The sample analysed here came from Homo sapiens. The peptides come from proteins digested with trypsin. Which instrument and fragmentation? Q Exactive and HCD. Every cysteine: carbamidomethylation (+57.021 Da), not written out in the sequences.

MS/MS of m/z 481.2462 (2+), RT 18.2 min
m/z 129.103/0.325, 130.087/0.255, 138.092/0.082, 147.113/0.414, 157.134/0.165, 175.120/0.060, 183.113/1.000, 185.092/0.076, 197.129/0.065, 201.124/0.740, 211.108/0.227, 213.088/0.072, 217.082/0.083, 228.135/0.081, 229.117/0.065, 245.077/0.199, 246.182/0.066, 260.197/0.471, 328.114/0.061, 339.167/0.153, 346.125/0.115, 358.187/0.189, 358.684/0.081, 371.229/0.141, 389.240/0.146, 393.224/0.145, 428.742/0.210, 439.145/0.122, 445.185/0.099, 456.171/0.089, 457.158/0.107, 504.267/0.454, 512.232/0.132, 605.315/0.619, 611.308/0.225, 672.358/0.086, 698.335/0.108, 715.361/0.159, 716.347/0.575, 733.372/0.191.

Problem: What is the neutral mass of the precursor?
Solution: 960.478 Da [(m/z − 1.00728) × 2].

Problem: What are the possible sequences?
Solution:
1. EVQTN[Deamidated]ELK (99%)

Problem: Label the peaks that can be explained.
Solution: 129.103 (y1-H2O+), 130.087 (y1-NH3+), 147.113 (y1+), 201.124 (a2+), 211.108 (b2-H2O+), 217.082 (internal TN[Deamidated]), 228.135 (internal VQ), 229.117 (b2+), 245.077 (internal N[Deamidated]E), 260.197 (y2+), 328.114 (internal TN[Deamidated]E-H2O), 339.167 (b3-H2O+), 346.125 (internal TN[Deamidated]E), 358.187 (y6-H2O++), 371.229 (y3-H2O+), 389.240 (y3+), 504.267 (y4+), 605.315 (y5+), 715.361 (y6-H2O+), 716.347 (y6-NH3+), 733.372 (y6+)